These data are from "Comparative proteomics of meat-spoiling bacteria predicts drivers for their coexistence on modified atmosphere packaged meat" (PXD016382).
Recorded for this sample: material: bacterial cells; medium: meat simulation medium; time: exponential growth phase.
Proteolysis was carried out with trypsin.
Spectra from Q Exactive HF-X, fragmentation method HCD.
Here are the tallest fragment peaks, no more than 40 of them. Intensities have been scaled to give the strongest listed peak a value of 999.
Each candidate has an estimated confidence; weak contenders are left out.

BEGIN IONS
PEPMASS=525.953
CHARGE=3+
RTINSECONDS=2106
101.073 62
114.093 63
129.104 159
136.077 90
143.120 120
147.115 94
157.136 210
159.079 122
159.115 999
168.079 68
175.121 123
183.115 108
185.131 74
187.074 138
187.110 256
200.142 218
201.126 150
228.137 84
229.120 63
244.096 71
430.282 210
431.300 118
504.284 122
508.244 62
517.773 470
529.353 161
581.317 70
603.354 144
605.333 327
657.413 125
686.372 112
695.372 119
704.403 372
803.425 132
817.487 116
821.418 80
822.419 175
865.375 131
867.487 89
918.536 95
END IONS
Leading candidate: SVEVDQTLTGN(deam)GVKK [0.95]
PTMs: deamidation on N11
Matched intensity: 42%
Bonds covered: 8 of 14
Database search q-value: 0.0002
Organism: Leuconostoc gelidum
Measured neutral mass: 1574.837 Da
Order not shown by the fragments: S1-V2, E3-V4, D5-Q6, G10-N11, G12-K14
Matched peaks: {"101.073": "imm. Q", "129.104": "y1-H2O", "147.115": "y1", "159.115": "a2", "187.110": "b2", "431.300": "y4", "581.317": "y11^2", "603.354": "y6", "686.372": "y13-H2O^2", "695.372": "y13^2", "704.403": "y7", "817.487": "y8", "918.536": "y9"}